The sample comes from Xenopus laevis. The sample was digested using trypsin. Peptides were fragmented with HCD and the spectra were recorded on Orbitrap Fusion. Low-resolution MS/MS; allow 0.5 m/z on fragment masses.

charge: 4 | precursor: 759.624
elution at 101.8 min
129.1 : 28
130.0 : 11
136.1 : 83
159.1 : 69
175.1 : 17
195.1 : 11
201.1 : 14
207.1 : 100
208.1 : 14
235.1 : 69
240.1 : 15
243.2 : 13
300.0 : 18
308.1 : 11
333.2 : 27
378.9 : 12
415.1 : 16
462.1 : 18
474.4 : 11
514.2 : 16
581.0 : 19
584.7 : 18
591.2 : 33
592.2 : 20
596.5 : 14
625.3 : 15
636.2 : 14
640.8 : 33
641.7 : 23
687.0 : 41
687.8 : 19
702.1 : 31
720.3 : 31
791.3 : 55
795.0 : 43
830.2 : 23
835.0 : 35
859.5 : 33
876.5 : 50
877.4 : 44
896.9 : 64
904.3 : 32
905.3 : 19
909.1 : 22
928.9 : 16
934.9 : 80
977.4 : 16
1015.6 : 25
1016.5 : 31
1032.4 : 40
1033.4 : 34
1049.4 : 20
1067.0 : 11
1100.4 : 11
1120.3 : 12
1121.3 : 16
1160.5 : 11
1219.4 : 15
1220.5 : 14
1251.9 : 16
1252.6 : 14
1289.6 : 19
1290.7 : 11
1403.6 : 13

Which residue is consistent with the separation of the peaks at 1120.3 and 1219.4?
A difference of 99.1 is observed; it matches valine (V), residue mass 99.1.

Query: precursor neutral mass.
Neutral mass = 4 × (m/z − 1.00728) = 3034.467 Da.

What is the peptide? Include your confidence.
AYLWDNNKDVVEWLEKQLAEEEGTR (high, 99%)

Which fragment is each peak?
175.1 [y1]; 333.2 [y3]; 462.1 [y4]; 591.2 [y5]; 720.3 [y6]; 791.3 [y7]; 904.3 [y8]; 1032.4 [y9]; 1160.5 [y10]; 581.0 [y10 2+]; 1289.6 [y11]; 702.1 [y12 2+]; 795.0 [y13 2+]; 859.5 [y14 2+]; 909.1 [y15 2+]; 1251.9 [y21 2+]; 835.0 [y21 3+]; 896.9 [y22 3+]; 934.9 [y23 3+]; 235.1 [b2]; 1120.3 [b9]; 1219.4 [b10]; 207.1 [a2]; 977.4 [a8]; 136.1 [immonium Y]; 159.1 [immonium W]; 905.3 [y8 isotope]; 1290.7 [y11 isotope]

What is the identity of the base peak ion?
Peak m/z 207.1 -> a2: the first 2 residues (AY), charge 1+, minus CO.

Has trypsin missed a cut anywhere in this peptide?
n = 2; after K8 and K16.